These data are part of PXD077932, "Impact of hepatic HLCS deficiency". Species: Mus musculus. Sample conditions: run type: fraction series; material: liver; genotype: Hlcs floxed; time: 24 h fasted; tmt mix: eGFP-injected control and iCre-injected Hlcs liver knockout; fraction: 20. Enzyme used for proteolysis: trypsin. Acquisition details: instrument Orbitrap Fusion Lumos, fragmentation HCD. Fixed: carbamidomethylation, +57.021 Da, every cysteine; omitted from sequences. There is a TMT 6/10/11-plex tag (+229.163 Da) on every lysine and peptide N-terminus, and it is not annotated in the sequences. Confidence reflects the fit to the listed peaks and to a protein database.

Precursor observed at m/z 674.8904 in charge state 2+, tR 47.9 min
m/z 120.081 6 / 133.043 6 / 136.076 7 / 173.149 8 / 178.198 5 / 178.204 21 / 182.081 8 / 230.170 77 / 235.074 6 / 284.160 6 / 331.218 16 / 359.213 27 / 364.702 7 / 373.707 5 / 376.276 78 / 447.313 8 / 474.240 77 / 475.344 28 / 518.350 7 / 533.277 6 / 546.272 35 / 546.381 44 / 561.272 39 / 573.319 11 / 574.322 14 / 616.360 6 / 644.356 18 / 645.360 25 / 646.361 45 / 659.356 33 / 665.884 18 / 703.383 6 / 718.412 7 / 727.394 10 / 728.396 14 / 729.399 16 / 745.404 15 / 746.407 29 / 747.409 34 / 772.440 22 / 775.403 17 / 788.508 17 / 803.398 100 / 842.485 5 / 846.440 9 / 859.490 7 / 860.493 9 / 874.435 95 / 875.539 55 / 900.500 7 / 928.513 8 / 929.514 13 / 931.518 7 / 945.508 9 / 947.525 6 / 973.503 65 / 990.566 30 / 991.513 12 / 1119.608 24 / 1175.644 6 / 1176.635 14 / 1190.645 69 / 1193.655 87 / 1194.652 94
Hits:
1) EDSLEAVK [99%]
Modified residues: only the fixed ones
Share of listed intensity explained: 50%
Bonds covered: 6 of 7
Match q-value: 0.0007
Observed mass: 1347.766 Da
Order not fixed by the main ion series: L4-E5
Peak labels: 230.170 tag ion; 331.218 a1; 359.213 b1; 376.276 y1; 474.240 b2; 475.344 y2; 533.277 a3; 546.381 y3; 561.272 b3; 665.884 parent-H2O^2+; 775.403 a5; 788.508 y5; 803.398 b5; 846.440 a6; 874.435 b6; 875.539 y6; 945.508 a7; 973.503 b7; 990.566 y7